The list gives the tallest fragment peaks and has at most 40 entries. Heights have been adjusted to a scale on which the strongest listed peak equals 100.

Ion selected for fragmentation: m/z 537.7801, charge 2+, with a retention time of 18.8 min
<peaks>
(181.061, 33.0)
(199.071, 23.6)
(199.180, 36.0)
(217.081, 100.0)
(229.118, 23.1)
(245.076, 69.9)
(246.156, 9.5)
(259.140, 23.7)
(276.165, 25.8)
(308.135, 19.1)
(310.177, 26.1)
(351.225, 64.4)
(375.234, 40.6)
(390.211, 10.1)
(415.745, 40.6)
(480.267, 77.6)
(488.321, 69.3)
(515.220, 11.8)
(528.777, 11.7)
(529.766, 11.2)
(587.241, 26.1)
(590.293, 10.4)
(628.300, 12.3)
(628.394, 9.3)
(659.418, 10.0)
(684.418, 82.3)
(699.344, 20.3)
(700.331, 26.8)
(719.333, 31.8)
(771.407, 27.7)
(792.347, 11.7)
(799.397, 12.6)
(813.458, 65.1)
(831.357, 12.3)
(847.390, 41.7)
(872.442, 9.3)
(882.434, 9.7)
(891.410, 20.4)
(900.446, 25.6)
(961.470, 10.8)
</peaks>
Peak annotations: 276.17: y2+ | 375.23: y3+ | 488.32: y4+ | 351.23: y6++ | 415.75: y7++ | 480.27: y8++ | 245.08: b2+ | 587.24: b5+ | 700.33: b6+ | 799.40: b7+ | 900.45: b8+ | 259.14: y2-NH3+ | 684.42: y6-NH3+ | 813.46: y7-NH3+ | 882.43: b8-H2O+ | 217.08: a2+ | 872.44: a8+ | 528.78: p-H2O++
Possible identities:
1. DEEGRLVTR (confidence 99%)
Modified residues: none
Mass error: -0.8 ppm
Matched intensity: 65%
Bond coverage: 7 of 8
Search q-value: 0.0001
Species: Leishmania mexicana
Neutral mass: 1073.546 Da
Order taken from the database: G4-R5

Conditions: Source species: Leishmania mexicana MHOM/GT/2001/U1103. Recorded for this sample: strain: MHOM/GT/2001/U1103 Cas9 T7; material: flagellar skeletons (axonemes) of promastigotes; genotype: parental (Cas9 T7); extract: detergent- and salt-insoluble flagellar skeleton fraction. The digest was prepared with trypsin. Fragment spectra were generated by HCD and measured on Q Exactive.